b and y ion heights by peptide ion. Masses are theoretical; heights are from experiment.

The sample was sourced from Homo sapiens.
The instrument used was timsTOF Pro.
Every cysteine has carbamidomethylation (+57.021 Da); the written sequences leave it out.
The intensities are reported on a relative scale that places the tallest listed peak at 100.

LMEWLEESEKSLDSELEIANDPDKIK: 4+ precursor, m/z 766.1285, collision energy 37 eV
[245.1318:69] b2;
[374.1744:32] b3;
[388.2918:27] y3;
[450.7429:65] y8++;
[507.2849:24] y9++;
[560.2537:25] b4;
[571.8062:71] y10++;
[600.3715:100] y5;
[628.3483:48] y11++;
[673.3378:32] b5;
[692.8696:81] y12++;
[802.3804:51] b6;
[829.4414:17] y7;
[893.9571:48] y16++;
[900.4785:40] y8;
[1013.5626:57] y9;
[1024.9720:30] b17++;
[1066.0419:12] y19++;
[1142.6052:27] y10;
[1195.0845:43] y21++;
[1251.6265:23] y22++;
[1255.6892:23] y11

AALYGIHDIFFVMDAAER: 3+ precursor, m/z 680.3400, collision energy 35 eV
[421.2138:100] b8++;
[446.2358:67] y4;
[692.3032:100] y6;
[725.8428:99] y12++;
[726.3933:44] b7;
[782.3848:47] y13++;
[791.3716:58] y7;
[841.4203:86] b8;
[892.4272:62] y15++;
[938.4400:35] y8;
[954.5043:43] b9;
[1085.5084:49] y9;
[1101.5728:8] b10

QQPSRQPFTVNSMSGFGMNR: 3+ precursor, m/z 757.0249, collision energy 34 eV
[420.2024:55] y3;
[477.2238:53] y4;
[535.7725:95] b9++;
[550.7343:48] y10++;
[585.3067:92] b10++;
[597.3104:100] b5;
[600.2684:64] y11++;
[624.2922:60] y5;
[681.3137:52] y6;
[751.3644:81] b13++;
[768.3458:90] y7;
[899.3862:35] y8;
[925.4362:34] b17++;
[969.4901:40] b8;
[986.4183:42] y9;
[1006.9751:76] y18++;
[1070.5377:41] b9;
[1100.4612:56] y10;
[1300.5773:41] y12

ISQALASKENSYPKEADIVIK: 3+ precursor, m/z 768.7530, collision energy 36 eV
[329.1819:48] b3;
[400.2372:62] b8++;
[513.3031:75] b5;
[565.2960:83] b11++;
[658.4134:50] y6;
[787.4560:50] y7;
[817.4434:80] y14++;
[896.4780:80] y16++;
[915.5510:9] y8;
[916.9549:62] b17++;
[953.0200:68] y17++;
[973.4969:100] b18++;
[988.5386:8] y18++;
[1012.6037:44] y9;
[1096.0839:49] y20++

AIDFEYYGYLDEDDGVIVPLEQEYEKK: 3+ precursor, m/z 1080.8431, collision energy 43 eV
[447.2238:92] b4;
[576.2664:83] b5;
[582.3008:100] y9++;
[631.8350:81] y10++;
[688.3770:89] y11++;
[739.3297:47] b6;
[766.4219:76] y13++;
[824.4149:28] y6;
[902.3931:61] b7;
[959.4146:66] b8;
[1003.4836:71] y17++;
[1066.5415:58] y8;
[1163.5942:61] y9;
[1170.0681:50] y20++;
[1251.5997:72] y21++;
[1262.6627:74] y10;
[1333.1315:77] y22++;
[1397.6527:54] y23++;
[1471.1869:48] y24++;
[1528.7004:43] y25++

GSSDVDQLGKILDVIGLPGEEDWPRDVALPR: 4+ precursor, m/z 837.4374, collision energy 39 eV
[347.1198:46] b4;
[456.2929:64] y4;
[555.3143:67] y9++;
[555.3613:37] y5;
[561.2151:38] b6;
[612.8278:45] y10++;
[689.2737:71] b7;
[714.3724:53] b14++;
[770.3812:55] y13++;
[770.9145:48] b15++;
[818.9075:100] y14++;
[826.4894:43] y7;
[903.9603:73] y16++;
[904.4937:63] b18++;
[960.5023:51] y17++;
[987.4742:7] b10;
[1067.5500:69] y19++;
[1100.5582:61] b11;
[1124.0920:68] y20++;
[1213.6423:27] b12;
[1597.8431:19] b16

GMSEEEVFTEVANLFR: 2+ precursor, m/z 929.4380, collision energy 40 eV
[322.1874:56] y2;
[405.1439:13] b4;
[435.2714:52] y3;
[534.1865:72] b5;
[549.3143:26] y4;
[620.3515:100] y5;
[663.2290:42] b6;
[719.4199:63] y6;
[762.2974:42] b7;
[848.4625:20] y7;
[909.3658:56] b8;
[949.5101:39] y8;
[1010.4135:28] b9;
[1096.5786:42] y9;
[1139.4562:33] b10;
[1195.6470:39] y10;
[1238.5245:28] b11;
[1324.6896:20] y11;
[1582.7748:5] y13;
[1669.8068:31] y14

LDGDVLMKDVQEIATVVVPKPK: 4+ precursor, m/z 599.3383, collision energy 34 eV
[469.3133:98] y4;
[500.2351:25] b5;
[568.3817:73] y5;
[613.3192:100] b6;
[667.4501:95] y6;
[744.3597:86] b7;
[867.5662:96] y8;
[938.6033:82] y9;
[1086.5499:27] b10